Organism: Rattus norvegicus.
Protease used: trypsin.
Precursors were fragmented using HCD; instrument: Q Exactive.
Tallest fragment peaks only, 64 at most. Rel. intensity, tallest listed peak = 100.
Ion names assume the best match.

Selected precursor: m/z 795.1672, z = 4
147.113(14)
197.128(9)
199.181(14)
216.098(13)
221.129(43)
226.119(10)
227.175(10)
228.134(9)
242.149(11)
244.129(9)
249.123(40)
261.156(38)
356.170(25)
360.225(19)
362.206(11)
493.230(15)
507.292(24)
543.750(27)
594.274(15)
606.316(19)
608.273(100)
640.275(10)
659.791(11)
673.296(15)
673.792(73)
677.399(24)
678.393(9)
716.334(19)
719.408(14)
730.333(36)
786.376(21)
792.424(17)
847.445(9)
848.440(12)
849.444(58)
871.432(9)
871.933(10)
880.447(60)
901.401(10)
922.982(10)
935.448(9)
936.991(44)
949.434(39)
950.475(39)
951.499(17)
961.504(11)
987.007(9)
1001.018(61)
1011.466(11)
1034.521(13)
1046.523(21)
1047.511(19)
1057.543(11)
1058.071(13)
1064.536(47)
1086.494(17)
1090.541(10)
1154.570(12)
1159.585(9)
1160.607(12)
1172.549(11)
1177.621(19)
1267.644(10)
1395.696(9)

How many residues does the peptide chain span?
Residue count: 28.

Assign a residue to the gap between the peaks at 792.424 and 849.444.
The distance between the peaks is 57.020, which fits the residue mass of glycine (G), 57.021.

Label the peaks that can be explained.
147.113 -> y1, 199.181 -> int LL-CO, 216.098 -> int NT, 227.175 -> int LL, 228.134 -> int LN, 242.149 -> int LQ, 244.129 -> y2-NH3, 261.156 -> y2, 356.170 -> b3, 360.225 -> y3, 493.230 -> b4, 507.292 -> y4, 606.316 -> b5, 677.399 -> y6, 719.408 -> b6, 792.424 -> y7, 847.445 -> b7, 849.444 -> y8, 871.432 -> b15-H2O++, 871.933 -> b15-NH3++, 880.447 -> b15++, 936.991 -> b16++, 1001.018 -> b17++, 1046.523 -> y10-H2O, 1047.511 -> y10-NH3, 1064.536 -> y10, 1160.607 -> y11-NH3, 1177.621 -> y11

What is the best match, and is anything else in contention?
AFHHLLQTLNRPDSELQLNTGN[Deamidated]GLFVNK (prob. 98%)